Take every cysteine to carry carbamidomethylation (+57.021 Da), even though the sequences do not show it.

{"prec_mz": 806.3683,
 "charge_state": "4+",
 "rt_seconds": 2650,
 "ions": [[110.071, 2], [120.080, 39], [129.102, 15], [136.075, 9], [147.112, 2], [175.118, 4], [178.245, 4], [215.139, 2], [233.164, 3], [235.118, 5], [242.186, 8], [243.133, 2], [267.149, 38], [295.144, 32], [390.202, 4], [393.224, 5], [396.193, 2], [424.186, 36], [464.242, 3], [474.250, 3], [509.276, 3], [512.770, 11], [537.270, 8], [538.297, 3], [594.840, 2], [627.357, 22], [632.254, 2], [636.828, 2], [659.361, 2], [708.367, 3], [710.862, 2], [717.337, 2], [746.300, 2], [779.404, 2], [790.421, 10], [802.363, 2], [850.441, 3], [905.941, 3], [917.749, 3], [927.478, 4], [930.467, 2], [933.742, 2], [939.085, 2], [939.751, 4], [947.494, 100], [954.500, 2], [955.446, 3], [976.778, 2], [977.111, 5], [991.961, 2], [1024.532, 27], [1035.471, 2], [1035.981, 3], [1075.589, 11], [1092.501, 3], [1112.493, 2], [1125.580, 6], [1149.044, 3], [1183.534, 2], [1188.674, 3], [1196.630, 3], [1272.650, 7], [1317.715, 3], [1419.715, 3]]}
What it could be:
1) FFIM[Oxidation]M[Oxidation]SHINSGDGGNYFFTPHYPLNQR (confidence 0.99)
Calculated monoisotopic mass: 3221.4488 Da
Backbone bonds with an ion: 15 of 26
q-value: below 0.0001
Precursor neutral mass: 3221.444 Da
Peak assignments: 175.118 = y1 +R; 627.357 = y5; 790.421 = y6 +Y; 927.478 = y7 +H; 464.242 = y7²⁺; 1024.532 = y8 +P; 512.770 = y8²⁺; 1125.580 = y9 +T; 1272.650 = y10 +F; 636.828 = y10²⁺; 1419.715 = y11 +F; 905.941 = y15²⁺; 991.961 = y17²⁺ +GD; 1035.471 = y18²⁺ +S; 1092.501 = y19²⁺ +N; 1149.044 = y20²⁺ +I; 939.085 = y24³⁺; 976.778 = y25³⁺ +I; 295.144 = b2 +FF; 267.149 = a2; 235.118 = PH internal; 396.193 = FFT internal; 110.071 = imm. H; 120.080 = imm. F; 136.075 = imm. Y; 977.111 = y25³⁺+i; 1035.981 = y18²⁺+i
Likely co-fragmented peptide: FFELKPAATVDAFR, charge 2, m/z 806.43; its peaks: 393.224 = y3; 424.186 = b3; 537.270 = b4; 708.367 = y6; 779.404 = y7; 850.441 = y8; 947.494 = y9; 1075.589 = y10; 1188.674 = y11; 1317.715 = y12

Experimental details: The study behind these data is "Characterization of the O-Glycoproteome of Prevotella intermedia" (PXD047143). The sample was sourced from Prevotella intermedia ATCC 25611 = DSM 20706. Conditions of this sample: strain: ATCC 25611. The proteins underwent trypsin digestion. Analysis was carried out on Orbitrap Fusion Lumos.